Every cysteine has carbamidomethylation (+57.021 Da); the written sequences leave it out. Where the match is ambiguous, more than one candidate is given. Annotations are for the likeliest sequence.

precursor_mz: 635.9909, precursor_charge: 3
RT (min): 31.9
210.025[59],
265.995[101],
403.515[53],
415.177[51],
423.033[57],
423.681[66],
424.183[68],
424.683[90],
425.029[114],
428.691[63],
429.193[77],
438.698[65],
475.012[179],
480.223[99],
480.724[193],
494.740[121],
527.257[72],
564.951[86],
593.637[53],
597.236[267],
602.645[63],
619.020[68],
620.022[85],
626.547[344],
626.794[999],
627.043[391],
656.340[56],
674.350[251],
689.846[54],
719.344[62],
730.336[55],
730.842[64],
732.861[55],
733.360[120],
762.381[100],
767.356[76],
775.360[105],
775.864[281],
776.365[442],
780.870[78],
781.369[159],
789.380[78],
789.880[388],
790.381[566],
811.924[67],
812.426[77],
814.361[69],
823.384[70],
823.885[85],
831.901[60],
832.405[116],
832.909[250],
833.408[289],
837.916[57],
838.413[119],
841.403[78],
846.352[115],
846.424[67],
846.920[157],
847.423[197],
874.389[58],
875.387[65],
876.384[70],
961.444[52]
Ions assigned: 762.381 -> y7, 833.408 -> y8 +A, 847.423 -> y18²⁺, 838.413 -> y18-H2O²⁺
Putative peptide: VLTIAGSDTSAGAGMQADLK
Confidence: 0.60
Lower-ranked matches: something unlisted, probability 0.40
Measured neutral mass: 1904.951 Da

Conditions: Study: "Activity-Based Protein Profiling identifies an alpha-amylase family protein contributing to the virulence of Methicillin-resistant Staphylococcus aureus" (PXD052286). Origin (species): Staphylococcus aureus. Recorded for this sample: strain: USA300 JE2; material: cells; medium: tryptic soy agar with 100 mM MgCl2; time: 24 h growth; extract: streptavidin enrichment of probe-labelled proteins. Digestion enzyme: trypsin. Acquired on LTQ Orbitrap with CID.